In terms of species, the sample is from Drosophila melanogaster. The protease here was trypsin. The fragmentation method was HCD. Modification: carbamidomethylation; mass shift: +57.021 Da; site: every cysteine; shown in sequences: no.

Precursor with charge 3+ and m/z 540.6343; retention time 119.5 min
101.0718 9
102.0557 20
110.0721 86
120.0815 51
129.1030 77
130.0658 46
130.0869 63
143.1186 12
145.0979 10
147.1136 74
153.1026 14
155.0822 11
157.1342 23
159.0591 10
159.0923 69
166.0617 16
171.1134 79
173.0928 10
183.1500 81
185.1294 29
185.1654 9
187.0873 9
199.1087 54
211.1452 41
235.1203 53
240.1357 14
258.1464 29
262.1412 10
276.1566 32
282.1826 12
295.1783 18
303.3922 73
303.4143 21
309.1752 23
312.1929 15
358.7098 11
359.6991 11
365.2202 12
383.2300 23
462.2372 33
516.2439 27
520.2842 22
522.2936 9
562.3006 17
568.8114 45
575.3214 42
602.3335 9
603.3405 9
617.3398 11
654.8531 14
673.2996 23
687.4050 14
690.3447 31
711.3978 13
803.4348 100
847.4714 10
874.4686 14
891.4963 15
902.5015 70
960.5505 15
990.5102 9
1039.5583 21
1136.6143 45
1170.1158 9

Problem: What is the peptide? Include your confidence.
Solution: TPLATPHVLDIWEK - 0.99

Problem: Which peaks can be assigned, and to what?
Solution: y1 (147.1136) | y2 (276.1566) | y3 (462.2372) | y4 (575.3214) | y5 (690.3447) | y6 (803.4348) | y7 (902.5015) | y8 (1039.5583) | y8++ (520.2842) | y9 (1136.6143) | y9++ (568.8114) | y11++ (654.8531) | y12++ (711.3978) | b2 (199.1087) | b3 (312.1929) | b4 (383.2300) | b7++ (359.6991) | y1-H2O (129.1030) | y1-NH3 (130.0869) | y2-H2O (258.1464) | b4-H2O (365.2202) | a2 (171.1134) | AT-CO internal (145.0979) | AT-H2O internal (155.0822) | LA-CO internal (157.1342) | AT internal (173.0928) | PL-CO internal (183.1500) | LA internal (185.1294) | PL internal (211.1452) | PH internal (235.1203) | PLA internal (282.1826) | PHVLD internal (562.3006) | PLATPH internal (617.3398) | imm. E (102.0557) | imm. H (110.0721) | imm. W (159.0923)

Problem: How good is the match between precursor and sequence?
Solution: By calculation the m/z is 540.6312, which means an error of +5.7 ppm.

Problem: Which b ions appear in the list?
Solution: b2, b3, b4 and b7.